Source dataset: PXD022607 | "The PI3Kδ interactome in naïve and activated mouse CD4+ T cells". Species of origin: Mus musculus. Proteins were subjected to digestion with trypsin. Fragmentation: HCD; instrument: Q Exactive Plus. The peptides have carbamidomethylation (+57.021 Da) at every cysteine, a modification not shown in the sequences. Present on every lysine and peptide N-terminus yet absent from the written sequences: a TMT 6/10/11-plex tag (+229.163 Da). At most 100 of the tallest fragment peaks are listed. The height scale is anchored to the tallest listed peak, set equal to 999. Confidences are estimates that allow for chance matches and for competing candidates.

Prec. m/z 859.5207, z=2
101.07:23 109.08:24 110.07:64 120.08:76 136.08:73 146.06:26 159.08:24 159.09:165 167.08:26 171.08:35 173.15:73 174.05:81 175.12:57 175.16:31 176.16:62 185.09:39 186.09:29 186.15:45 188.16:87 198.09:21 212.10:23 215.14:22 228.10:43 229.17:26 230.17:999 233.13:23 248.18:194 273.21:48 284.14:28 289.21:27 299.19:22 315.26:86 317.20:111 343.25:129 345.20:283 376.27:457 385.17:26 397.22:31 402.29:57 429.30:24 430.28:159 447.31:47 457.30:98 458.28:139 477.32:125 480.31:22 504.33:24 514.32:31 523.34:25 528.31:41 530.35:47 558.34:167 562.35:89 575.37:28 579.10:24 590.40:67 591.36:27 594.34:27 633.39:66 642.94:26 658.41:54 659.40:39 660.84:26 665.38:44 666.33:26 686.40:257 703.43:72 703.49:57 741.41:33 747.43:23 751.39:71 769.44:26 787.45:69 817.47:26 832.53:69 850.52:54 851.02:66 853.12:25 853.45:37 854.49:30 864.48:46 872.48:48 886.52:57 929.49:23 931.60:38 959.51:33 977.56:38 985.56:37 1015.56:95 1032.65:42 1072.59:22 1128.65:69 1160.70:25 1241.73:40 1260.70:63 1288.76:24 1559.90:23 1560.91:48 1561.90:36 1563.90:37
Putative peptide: SLQQTVELLTK
Reliability: 99%
Mods: only the fixed ones | Elemental formula: C71[13C]8H138N16[15N]2O23 | Calculated mass: 1717.0391 Da | Error: -7.1 ppm | Precursor neutral mass: 1717.027 Da
Fragment ions:
* 230.17 = whole tag
* 376.27 = y1
* 686.40 = b4
* 558.34 = b3
* 430.28 = b2
* 477.32 = y2
* 317.20 = b1
* 457.30 = y6-H2O(2+)
* 1015.56 = b7
* 832.53 = y5
* 787.45 = b5
* 1128.65 = b8
* 590.40 = y3
* 851.02 = prec-NH3(2+)
* 402.29 = a2
* 703.49 = y4
* 886.52 = b6
* 850.52 = prec-H2O(2+)
* 658.41 = a4
* 530.35 = a3
* 1032.65 = y7
* 1241.73 = b9
* 931.60 = y6
* 289.21 = a1
* 769.44 = b5-H2O
* 1160.70 = y8
* 1288.76 = y9
* 101.07 = Q immonium